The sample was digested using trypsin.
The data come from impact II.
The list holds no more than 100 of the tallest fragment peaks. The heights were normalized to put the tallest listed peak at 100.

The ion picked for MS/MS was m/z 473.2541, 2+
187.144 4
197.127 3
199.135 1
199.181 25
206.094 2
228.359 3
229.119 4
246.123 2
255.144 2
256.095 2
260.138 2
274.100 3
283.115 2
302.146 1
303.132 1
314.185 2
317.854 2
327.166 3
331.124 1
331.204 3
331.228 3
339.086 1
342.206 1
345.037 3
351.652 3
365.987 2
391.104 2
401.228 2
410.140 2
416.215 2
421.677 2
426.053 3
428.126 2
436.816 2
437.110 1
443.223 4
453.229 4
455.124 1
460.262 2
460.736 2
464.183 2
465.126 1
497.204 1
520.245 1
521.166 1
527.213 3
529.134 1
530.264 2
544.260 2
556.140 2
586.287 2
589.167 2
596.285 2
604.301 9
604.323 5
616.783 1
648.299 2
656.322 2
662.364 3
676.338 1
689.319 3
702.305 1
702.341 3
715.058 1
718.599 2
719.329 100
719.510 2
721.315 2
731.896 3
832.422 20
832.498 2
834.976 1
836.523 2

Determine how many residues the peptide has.
A total of 9 residues.

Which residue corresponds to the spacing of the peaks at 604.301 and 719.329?
The gap amounts to 115.028; the matching residue is aspartate (D) at residue mass 115.027.

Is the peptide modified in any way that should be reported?
No modifications to list.

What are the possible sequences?
LIDGSEGVR
Probability: 0.95
Runners-up: none in contention

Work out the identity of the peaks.
331.204: y3 | 604.301: y6 | 719.329: y7 | 832.422: y8 | 342.206: b3 | 314.185: y3-NH3 | 443.223: y4-NH3 | 530.264: y5-NH3 | 586.287: y6-H2O | 702.305: y7-NH3 | 351.652: y7-NH3++ | 199.181: a2 | 229.119: ID internal | 331.124: GSEG internal

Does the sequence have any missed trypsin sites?
It has none.

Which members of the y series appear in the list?
y3, y6, y7 and y8.

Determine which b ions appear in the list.
b3.